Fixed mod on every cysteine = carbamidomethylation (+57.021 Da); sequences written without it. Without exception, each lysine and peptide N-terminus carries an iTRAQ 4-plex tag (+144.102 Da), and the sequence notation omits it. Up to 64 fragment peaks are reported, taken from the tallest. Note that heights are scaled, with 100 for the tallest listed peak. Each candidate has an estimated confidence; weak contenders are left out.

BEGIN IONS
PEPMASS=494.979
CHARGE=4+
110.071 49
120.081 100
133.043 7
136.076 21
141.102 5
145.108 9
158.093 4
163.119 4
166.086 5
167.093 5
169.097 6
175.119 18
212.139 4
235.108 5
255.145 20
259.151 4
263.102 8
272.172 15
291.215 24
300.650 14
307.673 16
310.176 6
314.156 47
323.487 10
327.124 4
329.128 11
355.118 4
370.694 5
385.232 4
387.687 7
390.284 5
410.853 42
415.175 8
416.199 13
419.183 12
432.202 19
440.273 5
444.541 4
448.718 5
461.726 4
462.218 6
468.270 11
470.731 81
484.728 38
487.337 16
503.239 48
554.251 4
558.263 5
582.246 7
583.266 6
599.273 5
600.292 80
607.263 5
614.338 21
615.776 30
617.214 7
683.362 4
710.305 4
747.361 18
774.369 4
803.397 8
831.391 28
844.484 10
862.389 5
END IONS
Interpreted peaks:
m/z 175.119: y1
m/z 272.172: y2
m/z 432.202: y3
m/z 503.239: y4
m/z 600.292: y5
m/z 300.650: y5++
m/z 747.361: y6
m/z 862.389: y7
m/z 614.338: b4
m/z 307.673: b4++
m/z 774.369: b5
m/z 387.687: b5++
m/z 831.391: b6
m/z 416.199: b6++
m/z 484.728: b7++
m/z 323.487: b7+++
m/z 558.263: b8++
m/z 615.776: b9++
m/z 410.853: b9+++
m/z 158.093: y1-NH3
m/z 255.145: y2-NH3
m/z 415.175: y3-NH3
m/z 583.266: y5-NH3
m/z 385.232: b2-NH3
m/z 607.263: b9-NH3++
m/z 803.397: a6
m/z 141.102: int. PA-CO
m/z 169.097: int. PA
m/z 235.108: int. FD-CO
m/z 263.102: int. FD
m/z 329.128: int. PAC
m/z 355.118: int. CGH
m/z 110.071: imm(H)
m/z 120.081: imm(F)
m/z 133.043: imm(C(cam))
m/z 145.108: cleaved tag
Assignment: RTPDCGHFDFPACPR 99%
Mods: only the fixed ones; Molecular formula: C82[13C]3H125N26[15N]O24S2; Calculated monoisotopic mass: 1975.8903 Da; Matched intensity: 68%; Protein's organism: Mus musculus; Precursor neutral mass: 1975.887 Da

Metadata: The sample under study is from Mus musculus. The sample: material: sperm; itraq mix: Cmtm4 knockout and wild type. Digestion of the proteins employed trypsin. Instrument = Q Exactive.